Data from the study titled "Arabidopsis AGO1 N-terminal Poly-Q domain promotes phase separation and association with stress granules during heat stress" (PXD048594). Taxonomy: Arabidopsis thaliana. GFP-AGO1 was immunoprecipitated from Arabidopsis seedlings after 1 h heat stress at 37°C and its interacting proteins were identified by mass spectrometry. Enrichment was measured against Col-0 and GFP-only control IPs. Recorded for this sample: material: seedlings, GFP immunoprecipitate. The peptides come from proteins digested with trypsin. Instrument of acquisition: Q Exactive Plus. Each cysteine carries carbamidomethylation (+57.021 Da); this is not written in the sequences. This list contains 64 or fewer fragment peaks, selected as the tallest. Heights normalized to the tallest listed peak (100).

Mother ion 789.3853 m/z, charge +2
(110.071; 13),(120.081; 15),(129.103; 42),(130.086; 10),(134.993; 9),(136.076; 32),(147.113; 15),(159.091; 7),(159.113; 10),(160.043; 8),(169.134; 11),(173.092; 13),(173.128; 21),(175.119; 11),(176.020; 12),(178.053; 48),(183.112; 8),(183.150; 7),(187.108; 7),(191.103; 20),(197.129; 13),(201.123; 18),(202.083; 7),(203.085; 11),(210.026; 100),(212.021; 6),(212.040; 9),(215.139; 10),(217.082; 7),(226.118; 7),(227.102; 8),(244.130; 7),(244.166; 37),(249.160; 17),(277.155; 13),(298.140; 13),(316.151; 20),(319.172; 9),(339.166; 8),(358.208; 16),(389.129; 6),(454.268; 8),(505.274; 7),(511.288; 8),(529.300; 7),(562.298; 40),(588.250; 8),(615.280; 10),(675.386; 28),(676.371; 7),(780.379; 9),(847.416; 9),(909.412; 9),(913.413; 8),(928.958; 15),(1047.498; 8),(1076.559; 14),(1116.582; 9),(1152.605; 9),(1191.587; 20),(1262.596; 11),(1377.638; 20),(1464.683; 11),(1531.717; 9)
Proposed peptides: {"ISDADCQLLGFNPK": "firm, 99%"}
Mods: only the fixed ones | Formula: C68H108N18O23S | Monoisotopic mass: 1576.7555 Da | Precursor error: +0.3 ppm | Explained intensity: 39% | Bonds covered: 11 of 13 | Order taken from the database: C6-L8
Peak labels: 129.10 y1-H2O; 562.30 y5; 244.17 y2; 675.39 y6; 173.13 a2; 316.15 b3; 1377.64 y12; 1191.59 y10; 201.12 b2; 358.21 y3; 120.08 imm F; 147.11 y1; 1076.56 y9; 298.14 b3-H2O; 1464.68 y13; 130.09 y1-NH3; 780.38 prec-H2O++; 183.11 b2-H2O; 505.27 y4; 389.13 int(SDAD)